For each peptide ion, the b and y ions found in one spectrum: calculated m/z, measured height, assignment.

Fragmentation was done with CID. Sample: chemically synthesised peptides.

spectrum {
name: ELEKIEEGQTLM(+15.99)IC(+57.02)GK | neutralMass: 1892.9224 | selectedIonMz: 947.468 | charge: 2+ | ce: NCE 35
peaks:
pico 364.165 intens. 26 (y3)
pico 372.177 intens. 7 (b3)
pico 477.249 intens. 18 (y4)
pico 500.271 intens. 15 (b4)
pico 512.252 intens. 2 (y9++)
pico 576.773 intens. 1 (y10++)
pico 579.288 intens. 1 (b10++)
pico 613.356 intens. 29 (b5)
pico 624.284 intens. 31 (y5)
pico 641.294 intens. 1 (y11++)
pico 697.836 intens. 3 (y12++)
pico 737.368 intens. 20 (y6)
pico 742.398 intens. 23 (b6)
pico 761.884 intens. 48 (y13++)
pico 826.405 intens. 27 (y14++)
pico 838.416 intens. 36 (y7)
pico 845.905 intens. 4 (b14++)
pico 871.441 intens. 45 (b7)
pico 874.416 intens. 4 (b15++)
pico 882.947 intens. 13 (y15++)
pico 928.462 intens. 6 (b8)
pico 966.475 intens. 8 (y8)
pico 1023.496 intens. 88 (y9)
pico 1056.521 intens. 13 (b9)
pico 1152.539 intens. 51 (y10)
pico 1157.568 intens. 7 (b10)
pico 1270.652 intens. 18 (b11)
pico 1281.581 intens. 100 (y11)
pico 1394.665 intens. 45 (y12)
pico 1417.688 intens. 10 (b12)
pico 1522.760 intens. 3 (y13)
pico 1530.772 intens. 18 (b13)
pico 1651.803 intens. 1 (y14)
pico 1690.803 intens. 8 (b14)
pico 1747.824 intens. 1 (b15)
}

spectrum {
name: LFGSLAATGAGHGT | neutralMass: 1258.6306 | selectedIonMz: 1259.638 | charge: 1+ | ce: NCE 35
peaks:
pico 371.167 intens. 1 (y4)
pico 405.213 intens. 1 (b4)
pico 442.204 intens. 2 (y5)
pico 499.226 intens. 13 (y6)
pico 518.297 intens. 1 (b5)
pico 589.334 intens. 1 (b6)
pico 600.274 intens. 23 (y7)
pico 660.372 intens. 1 (b7)
pico 671.311 intens. 19 (y8)
pico 742.348 intens. 14 (y9)
pico 761.419 intens. 2 (b8)
pico 818.441 intens. 2 (b9)
pico 855.432 intens. 7 (y10)
pico 889.478 intens. 5 (b10)
pico 942.464 intens. 6 (y11)
pico 946.499 intens. 6 (b11)
pico 999.485 intens. 26 (y12)
pico 1083.558 intens. 100 (b12)
pico 1140.580 intens. 61 (b13)
pico 1146.554 intens. 5 (y13)
}

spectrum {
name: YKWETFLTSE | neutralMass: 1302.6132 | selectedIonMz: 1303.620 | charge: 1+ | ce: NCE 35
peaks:
pico 449.224 intens. 1 (y4)
pico 478.245 intens. 2 (b3)
pico 596.293 intens. 1 (y5)
pico 607.287 intens. 6 (b4)
pico 697.340 intens. 3 (y6)
pico 708.335 intens. 10 (b5)
pico 826.383 intens. 2 (y7)
pico 855.404 intens. 31 (b6)
pico 968.488 intens. 97 (b7)
pico 1012.462 intens. 11 (y8)
pico 1069.535 intens. 100 (b8)
pico 1140.557 intens. 3 (y9)
pico 1156.567 intens. 65 (b9)
}